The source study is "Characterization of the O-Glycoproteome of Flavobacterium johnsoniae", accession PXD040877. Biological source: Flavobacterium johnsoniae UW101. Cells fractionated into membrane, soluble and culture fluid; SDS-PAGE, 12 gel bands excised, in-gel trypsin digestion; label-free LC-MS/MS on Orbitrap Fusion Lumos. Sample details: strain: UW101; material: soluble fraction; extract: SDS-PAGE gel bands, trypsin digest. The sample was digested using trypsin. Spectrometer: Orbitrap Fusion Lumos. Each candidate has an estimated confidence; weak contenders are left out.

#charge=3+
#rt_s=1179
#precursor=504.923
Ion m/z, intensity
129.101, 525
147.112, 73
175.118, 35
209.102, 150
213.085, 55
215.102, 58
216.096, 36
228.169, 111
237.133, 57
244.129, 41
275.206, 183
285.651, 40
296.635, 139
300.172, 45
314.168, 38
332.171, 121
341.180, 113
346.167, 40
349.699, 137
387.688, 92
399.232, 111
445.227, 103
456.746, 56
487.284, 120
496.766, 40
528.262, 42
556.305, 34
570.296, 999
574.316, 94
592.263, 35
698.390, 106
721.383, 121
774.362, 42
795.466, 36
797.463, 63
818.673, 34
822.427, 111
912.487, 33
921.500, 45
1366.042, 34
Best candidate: AHVHM(+15.99)VTFSPDKK
Posterior probability: 99%
Mods: oxidation on M5
Chemical formula: C67H105N19O19S
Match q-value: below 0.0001
Protein match: 6-phosphogluconolactonase (Fjoh_2451, A5FH49)
Observed mass: 1511.747 Da
Order not shown by the fragments: A1-H2, V3-H4, P10-D11
Peak assignments: y1 +K at 147.112; y2 +K at 275.206; y4 +PD at 487.284; y5 +S at 574.316; y6 +F at 721.383; y7 +T at 822.427; y8 +V at 921.500; b2 +AH at 209.102; b4 +VH at 445.227; b5 +M(+15.99) at 592.263; b5++ at 296.635; b6++ +V at 346.167; y1-H2O at 129.101; y5-H2O at 556.305; b5-CH4SO at 528.262; b7-H2O at 774.362; b7-H2O++ at 387.688; int PDK at 341.180